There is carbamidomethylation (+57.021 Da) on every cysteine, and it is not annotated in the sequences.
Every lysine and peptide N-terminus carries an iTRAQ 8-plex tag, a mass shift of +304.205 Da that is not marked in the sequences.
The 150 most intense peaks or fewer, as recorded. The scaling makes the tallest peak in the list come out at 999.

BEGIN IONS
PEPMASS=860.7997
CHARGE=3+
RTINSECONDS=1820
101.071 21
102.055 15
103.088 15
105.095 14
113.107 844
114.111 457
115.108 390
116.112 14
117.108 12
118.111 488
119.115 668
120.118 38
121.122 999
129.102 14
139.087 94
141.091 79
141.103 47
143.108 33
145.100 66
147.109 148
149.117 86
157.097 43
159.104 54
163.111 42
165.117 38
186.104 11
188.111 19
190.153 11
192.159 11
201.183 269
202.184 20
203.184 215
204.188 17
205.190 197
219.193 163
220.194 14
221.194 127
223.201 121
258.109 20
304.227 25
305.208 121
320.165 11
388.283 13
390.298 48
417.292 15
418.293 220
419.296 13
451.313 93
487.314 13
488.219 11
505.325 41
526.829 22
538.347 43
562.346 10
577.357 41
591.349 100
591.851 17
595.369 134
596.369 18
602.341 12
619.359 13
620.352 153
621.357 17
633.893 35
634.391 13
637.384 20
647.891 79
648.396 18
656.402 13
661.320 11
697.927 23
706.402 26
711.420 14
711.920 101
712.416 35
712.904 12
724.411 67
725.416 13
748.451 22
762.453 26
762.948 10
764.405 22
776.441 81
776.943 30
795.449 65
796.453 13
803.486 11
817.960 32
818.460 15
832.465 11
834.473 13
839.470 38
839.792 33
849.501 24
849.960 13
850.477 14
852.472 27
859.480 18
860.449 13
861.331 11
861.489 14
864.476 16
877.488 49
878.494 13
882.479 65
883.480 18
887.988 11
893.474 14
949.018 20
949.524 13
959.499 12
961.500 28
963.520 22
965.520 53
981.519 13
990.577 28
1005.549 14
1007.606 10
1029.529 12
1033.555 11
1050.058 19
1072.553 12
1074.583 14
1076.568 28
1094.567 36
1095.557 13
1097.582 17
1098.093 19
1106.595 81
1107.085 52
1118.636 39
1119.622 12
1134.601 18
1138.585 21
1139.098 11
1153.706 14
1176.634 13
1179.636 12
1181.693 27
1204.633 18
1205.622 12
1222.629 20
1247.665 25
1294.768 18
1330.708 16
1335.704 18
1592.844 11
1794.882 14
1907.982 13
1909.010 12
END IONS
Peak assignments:
101.071,Imm-Q
102.055,Imm-E
113.107,tag reporter
114.111,tag reporter
115.108,tag reporter
116.112,tag reporter
117.108,tag reporter
118.111,tag reporter
119.115,tag reporter
120.118,tag reporter
121.122,tag reporter
258.109,internal-AEG
305.208,intact tag
390.298,a1
418.293,b1
419.296,b1 M+1
451.313,y1
487.314,b2-H2O
505.325,b2
526.829,b4^2+
538.347,y2
577.357,y3-H2O
591.349,b5^2+
591.851,b5^2+ M+1
595.369,y3
596.369,y3 M+1
602.341,b3-H2O
620.352,b3
621.357,b3 M+1
647.891,b6^2+
648.396,b6^2+ M+1
706.402,y4-H2O
711.920,b7^2+
712.416,b7^2+ M+1
724.411,y4
725.416,y4 M+1
764.405,internal-SDKE
776.441,b8^2+
776.943,b8^2+ M+1
795.449,y5
796.453,y5 M+1
803.486,internal-KELQ
839.470,p-CH4SO^3+
849.960,b9^2+
864.476,y6-H2O
882.479,y6
883.480,y6 M+1
893.474,b10^2+
965.520,y7-CH4SO
1181.693,b5
1294.768,b6
1335.704,y10-CH4SO
ID: ISDKELQEM(+15.99)SAEGSK (0.99)
Formula: C88[13C]21H186N27[15N]3O38S; Theoretical neutral mass: 2579.3881 Da; Mass error: -4.2 ppm; Cleavages seen: 14 of 14; Protein: Clusterin (LOC102182127, A0A452E2Y0); Residues the ladder does not order: none

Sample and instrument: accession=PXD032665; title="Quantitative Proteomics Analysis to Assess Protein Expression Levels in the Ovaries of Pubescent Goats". Sample from Capra hircus. The sample: strain: Anhui white goat; material: ovary; itraq mix: prepubertal and pubertal ovaries. Proteins were cut into peptides with trypsin. MS used: Q Exactive HF.